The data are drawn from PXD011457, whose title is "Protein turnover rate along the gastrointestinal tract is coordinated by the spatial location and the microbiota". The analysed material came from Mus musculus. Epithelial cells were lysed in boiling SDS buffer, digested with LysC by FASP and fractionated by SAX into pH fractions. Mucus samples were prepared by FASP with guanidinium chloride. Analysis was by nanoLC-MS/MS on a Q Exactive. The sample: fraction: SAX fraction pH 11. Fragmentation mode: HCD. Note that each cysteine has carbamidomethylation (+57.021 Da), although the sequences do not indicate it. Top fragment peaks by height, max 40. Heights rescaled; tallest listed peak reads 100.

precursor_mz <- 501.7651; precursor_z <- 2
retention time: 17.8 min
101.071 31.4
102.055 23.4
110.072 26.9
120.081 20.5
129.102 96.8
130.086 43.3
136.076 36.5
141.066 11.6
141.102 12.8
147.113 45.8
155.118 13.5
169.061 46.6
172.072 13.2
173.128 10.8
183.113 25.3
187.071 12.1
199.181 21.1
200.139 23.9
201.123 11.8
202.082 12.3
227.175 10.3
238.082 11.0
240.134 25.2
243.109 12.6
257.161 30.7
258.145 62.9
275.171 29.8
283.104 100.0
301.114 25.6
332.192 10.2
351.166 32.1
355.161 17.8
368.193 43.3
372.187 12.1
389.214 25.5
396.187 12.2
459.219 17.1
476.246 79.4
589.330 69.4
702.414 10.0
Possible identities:
- EGNILSNQK [secure, 99%]
Modifications: none; Molecular formula: C41H71N13O16; Mass error: +1.5 ppm; Intensity explained: 76%; Bonds covered: 7 of 8; Protein match: DNA fragmentation factor subunit alpha (Dffa, O54786); Residues: 202-210; Neutral mass: 1001.516 Da; Residues the ladder does not order: E1-G2
Annotation: 101.07: immonium Q | 102.06: a1 | 129.10: y1-H2O | 130.09: y1-NH3 | 147.11: y1 | 169.06: b2-H2O | 172.07: internal-GN | 173.13: internal-LS-CO | 183.11: internal-LS-H2O | 187.07: b2 | 199.18: internal-IL-CO | 201.12: internal-LS | 202.08: internal-SN | 227.18: internal-IL | 243.11: internal-NQ | 257.16: y2-H2O | 258.15: y2-NH3 | 275.17: y2 | 283.10: b3-H2O | 301.11: b3 | 372.19: y3-NH3 | 389.21: y3 | 396.19: b4-H2O | 459.22: y4-NH3 | 476.25: y4 | 589.33: y5 | 702.41: y6